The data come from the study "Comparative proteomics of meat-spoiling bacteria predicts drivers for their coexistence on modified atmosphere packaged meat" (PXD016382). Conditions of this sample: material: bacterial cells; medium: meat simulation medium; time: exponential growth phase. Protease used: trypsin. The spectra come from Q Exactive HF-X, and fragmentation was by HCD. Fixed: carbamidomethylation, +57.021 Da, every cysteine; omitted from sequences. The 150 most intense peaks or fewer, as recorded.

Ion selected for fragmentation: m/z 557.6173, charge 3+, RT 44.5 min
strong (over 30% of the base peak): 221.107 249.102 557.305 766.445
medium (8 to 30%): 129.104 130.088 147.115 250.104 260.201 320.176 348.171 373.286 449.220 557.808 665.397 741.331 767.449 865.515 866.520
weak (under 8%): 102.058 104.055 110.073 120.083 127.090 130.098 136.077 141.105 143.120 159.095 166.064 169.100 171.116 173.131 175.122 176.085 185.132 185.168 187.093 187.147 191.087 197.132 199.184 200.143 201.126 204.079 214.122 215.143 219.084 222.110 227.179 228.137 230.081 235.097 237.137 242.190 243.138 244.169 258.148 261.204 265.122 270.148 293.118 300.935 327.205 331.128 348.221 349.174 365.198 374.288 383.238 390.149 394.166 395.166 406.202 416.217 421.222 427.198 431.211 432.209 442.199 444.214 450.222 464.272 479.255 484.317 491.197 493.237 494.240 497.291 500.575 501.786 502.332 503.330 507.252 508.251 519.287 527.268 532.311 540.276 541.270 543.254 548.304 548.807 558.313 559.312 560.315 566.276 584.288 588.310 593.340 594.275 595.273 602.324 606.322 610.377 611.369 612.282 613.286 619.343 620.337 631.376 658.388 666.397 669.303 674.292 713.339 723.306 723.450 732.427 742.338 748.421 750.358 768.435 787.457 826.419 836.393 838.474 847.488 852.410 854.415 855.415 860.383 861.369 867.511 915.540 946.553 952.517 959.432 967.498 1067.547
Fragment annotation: 104.055: imm. M; 110.073: imm. H; 129.104: y1-H2O; 130.088: y1-NH3; 147.115: y1; 191.087: a2; 219.084: b2; 383.238: y3; 390.149: b4; 427.198: b5-CH4SO; 491.197: b5; 497.291: y4; 593.340: y5-NH3; 610.377: y5; 713.339: b13++; 723.450: y6; 838.474: y7; 952.517: y8; 1067.547: y9
Peptide call: M[Oxidation]AGNTLDNDILNHVK (90%)
Mods: oxidation on M1
Monoisotopic mass: 1669.8094 Da
Precursor mass error: +12.4 ppm
Backbone bonds with an ion: 12 of 14
Protein: Cell shape-determining protein MreB (mbl, A0A1D2JY36)
Protein's organism: Brochothrix thermosphacta
Observed mass: 1669.830 Da